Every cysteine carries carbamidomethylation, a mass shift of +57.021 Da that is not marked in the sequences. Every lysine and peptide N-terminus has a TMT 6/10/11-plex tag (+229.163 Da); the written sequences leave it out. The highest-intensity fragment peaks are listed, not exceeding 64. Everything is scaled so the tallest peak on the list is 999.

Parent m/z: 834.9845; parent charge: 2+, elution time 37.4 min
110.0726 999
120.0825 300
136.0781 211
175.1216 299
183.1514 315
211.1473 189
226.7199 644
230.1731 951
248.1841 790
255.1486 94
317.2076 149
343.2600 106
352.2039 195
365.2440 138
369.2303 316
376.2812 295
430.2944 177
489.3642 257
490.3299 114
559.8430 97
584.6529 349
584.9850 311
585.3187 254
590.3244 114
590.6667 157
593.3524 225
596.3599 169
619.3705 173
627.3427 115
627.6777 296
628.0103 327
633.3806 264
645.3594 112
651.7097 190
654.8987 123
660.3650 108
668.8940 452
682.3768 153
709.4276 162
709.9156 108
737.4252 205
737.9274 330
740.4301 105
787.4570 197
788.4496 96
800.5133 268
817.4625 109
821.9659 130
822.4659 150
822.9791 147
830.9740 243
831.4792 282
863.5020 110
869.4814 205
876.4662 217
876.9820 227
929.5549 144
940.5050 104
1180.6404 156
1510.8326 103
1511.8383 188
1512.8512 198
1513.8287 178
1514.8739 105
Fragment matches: y1 376.2812, y2 489.3642, y5 800.5133, y6 929.5549, b1 317.2076, b2 430.2944, b3 593.3524, b4 740.4301, b5 869.4814, b8 1180.6404, imm. F 120.0825, imm. Y 136.0781, whole tag 230.1731
Sequences that fit:
  SLYFEPVDIK - good
Monoisotopic mass: 1667.9540 Da
Precursor mass error: +0.3 ppm
Matched intensity: 23%
Backbone bonds with an ion: 7 of 9
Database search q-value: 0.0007
Protein match: Uncharacterized protein (AXX17_At1g65450, A0A178WA46)
Order not shown by the fragments: P6-D8

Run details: Taxonomy: Arabidopsis thaliana. The sample: material: whole seedlings. Digestion enzyme: trypsin. MS/MS on Q Exactive, fragmentation by HCD.